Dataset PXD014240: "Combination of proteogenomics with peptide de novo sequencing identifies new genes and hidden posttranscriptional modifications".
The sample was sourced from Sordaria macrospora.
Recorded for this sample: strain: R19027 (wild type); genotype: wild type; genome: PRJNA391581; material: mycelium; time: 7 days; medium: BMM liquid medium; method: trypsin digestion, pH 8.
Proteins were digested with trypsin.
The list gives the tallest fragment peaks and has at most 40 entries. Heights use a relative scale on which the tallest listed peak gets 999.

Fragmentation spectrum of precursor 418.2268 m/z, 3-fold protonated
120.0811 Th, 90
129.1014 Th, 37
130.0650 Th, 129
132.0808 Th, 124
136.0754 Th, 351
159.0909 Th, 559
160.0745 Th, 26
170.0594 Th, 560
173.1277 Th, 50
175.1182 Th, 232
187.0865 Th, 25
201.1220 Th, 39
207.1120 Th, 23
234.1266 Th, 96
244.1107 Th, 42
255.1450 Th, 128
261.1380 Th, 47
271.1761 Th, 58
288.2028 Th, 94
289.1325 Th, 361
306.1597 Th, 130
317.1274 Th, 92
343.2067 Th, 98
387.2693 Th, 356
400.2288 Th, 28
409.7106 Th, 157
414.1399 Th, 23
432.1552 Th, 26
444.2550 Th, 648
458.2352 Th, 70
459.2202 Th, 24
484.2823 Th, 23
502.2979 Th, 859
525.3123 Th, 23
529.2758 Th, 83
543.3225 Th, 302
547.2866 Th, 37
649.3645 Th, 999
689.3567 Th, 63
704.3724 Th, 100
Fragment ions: [(175.1182, "y1"), (343.2067, "y3"), (444.2550, "y4"), (543.3225, "y5"), (547.2866, "b5"), (255.1450, "y2-NH3"), (525.3123, "y5-H2O"), (689.3567, "y6-NH3"), (458.2352, "b4-H2O"), (459.2202, "b4-NH3"), (529.2758, "b5-H2O"), (120.0811, "imm. F"), (136.0754, "imm. Y")]
Shortlist:
1) QFSLAYVTAPR - 99%
Modifications: none; Formula: C58H89N15O16; Share of listed intensity explained: 30%; Cleavages seen: 5 of 10; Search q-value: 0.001; Neutral mass: 1251.659 Da